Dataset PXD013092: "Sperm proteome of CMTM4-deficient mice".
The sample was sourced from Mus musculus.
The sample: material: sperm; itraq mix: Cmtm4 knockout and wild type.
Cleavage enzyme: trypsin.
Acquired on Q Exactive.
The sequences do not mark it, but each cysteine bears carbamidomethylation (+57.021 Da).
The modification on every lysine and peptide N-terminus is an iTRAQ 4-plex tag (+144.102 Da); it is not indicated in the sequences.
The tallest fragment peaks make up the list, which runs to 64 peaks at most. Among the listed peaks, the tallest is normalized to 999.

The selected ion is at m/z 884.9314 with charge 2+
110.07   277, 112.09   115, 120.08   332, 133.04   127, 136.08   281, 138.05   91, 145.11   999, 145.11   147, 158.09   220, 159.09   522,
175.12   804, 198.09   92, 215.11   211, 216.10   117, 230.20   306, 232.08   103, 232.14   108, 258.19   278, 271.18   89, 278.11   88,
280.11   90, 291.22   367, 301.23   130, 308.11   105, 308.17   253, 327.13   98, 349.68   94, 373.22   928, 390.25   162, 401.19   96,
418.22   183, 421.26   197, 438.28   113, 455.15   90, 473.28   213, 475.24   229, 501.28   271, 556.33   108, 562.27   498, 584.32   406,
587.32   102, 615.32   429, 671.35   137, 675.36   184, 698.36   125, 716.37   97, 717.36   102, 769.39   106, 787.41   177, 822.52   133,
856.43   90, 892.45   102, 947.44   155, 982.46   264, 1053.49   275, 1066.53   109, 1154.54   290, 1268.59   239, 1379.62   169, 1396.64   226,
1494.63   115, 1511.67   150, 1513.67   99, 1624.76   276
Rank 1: LDQNTACFISGWGR, near certain
Modifications: only the fixed ones | Calculated monoisotopic mass: 1767.8484 Da | Mass error: -0.1 ppm | From protein: Transmembrane protease serine 12 (Tmprss12, Q3V0Q7) | Position in protein: 188-201 | Protein's organism: Mus musculus
Peak labels:
| m/z | ion |
|---|---|
| 145.11 | tag ion |
| 373.22 | b2 |
| 175.12 | y1 |
| 159.09 | imm. W |
| 562.27 | y5 |
| 615.32 | b4 |
| 120.08 | imm. F |
| 230.20 | a1 |
| 1154.54 | y10 |
| 258.19 | b1 |
| 1053.49 | y9 |
| 501.28 | b3 |
| 982.46 | y8 |
| 1268.59 | y11 |
| 475.24 | y4 |
| 1396.64 | y12 |
| 158.09 | y1-NH3 |
| 473.28 | a3 |
| 215.11 | y2-NH3 |
| 675.36 | y6 |
| 418.22 | y3 |
| 787.41 | b6 |
| 1379.62 | y12-NH3 |
| 947.44 | b7 |
| 1511.67 | y13 |
| 133.04 | imm. C(cam) |
| 698.36 | b5-H2O |
| 216.10 | int NT |
| 112.09 | imm. R-NH3 |
| 1494.63 | y13-NH3 |
| 232.14 | y2 |
| 769.39 | b6-H2O |
| 308.11 | int CF |
| 232.08 | int AC |
| 587.32 | a4 |
| 716.37 | b5 |
| 401.19 | y3-NH3 |
| 198.09 | int NT-H2O |
| 280.11 | int CF-CO |